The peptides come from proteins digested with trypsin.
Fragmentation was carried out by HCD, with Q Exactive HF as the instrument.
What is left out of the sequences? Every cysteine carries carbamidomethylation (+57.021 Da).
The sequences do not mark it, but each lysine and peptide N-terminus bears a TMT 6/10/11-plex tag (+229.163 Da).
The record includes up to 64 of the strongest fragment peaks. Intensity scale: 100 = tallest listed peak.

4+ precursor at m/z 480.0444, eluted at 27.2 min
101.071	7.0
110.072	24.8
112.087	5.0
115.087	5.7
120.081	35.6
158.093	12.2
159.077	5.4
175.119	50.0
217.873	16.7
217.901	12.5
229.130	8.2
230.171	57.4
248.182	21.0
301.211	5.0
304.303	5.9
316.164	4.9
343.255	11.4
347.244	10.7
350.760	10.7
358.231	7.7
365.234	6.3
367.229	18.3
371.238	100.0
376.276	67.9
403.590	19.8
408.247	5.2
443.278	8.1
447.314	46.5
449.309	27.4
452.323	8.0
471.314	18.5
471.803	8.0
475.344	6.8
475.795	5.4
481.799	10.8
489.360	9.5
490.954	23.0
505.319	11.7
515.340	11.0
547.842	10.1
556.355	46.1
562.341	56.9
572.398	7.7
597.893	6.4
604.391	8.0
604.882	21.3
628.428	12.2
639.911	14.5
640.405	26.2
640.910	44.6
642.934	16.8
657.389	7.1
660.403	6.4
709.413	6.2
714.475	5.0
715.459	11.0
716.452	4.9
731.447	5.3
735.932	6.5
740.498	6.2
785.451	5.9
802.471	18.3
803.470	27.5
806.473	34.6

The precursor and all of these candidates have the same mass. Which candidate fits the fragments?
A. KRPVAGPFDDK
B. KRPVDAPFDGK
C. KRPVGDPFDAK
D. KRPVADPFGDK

C, that is, KRPVGDPFDAK.

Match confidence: good
Identified fragments:
112.087 → imm. R-NH3
120.081 → imm. F
230.171 → tag ion
371.238 → b_6+++
376.276 → y_1
403.590 → b_7+++
447.314 → y_2
475.795 → precursor-NH3++++
490.954 → b_9+++
547.842 → b_6-NH3++
556.355 → b_6++
562.341 → y_3
604.882 → b_7++
709.413 → y_4
735.932 → b_9++
806.473 → y_5